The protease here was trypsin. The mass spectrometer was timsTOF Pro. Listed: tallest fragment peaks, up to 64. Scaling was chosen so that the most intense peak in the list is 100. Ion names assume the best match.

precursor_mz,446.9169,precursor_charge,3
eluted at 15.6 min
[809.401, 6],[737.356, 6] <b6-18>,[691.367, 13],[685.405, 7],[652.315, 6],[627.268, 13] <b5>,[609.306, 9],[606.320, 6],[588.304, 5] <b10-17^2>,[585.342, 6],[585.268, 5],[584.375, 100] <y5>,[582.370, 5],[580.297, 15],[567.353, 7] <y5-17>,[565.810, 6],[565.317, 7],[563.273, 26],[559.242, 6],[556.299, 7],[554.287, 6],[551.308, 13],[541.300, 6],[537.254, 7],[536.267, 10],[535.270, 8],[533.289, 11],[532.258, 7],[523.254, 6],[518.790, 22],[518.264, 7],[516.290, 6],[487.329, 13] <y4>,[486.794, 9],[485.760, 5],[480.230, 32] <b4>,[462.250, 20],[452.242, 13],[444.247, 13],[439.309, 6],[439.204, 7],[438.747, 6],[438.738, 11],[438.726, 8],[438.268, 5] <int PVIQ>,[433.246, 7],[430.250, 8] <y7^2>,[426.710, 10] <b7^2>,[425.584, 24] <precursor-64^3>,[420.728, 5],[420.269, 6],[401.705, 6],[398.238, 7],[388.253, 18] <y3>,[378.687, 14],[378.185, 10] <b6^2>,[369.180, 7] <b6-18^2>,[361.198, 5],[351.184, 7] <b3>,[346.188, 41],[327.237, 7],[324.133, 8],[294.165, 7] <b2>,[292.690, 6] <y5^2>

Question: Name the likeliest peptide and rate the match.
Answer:
- RHGEM(ox)KPVIQK, 99%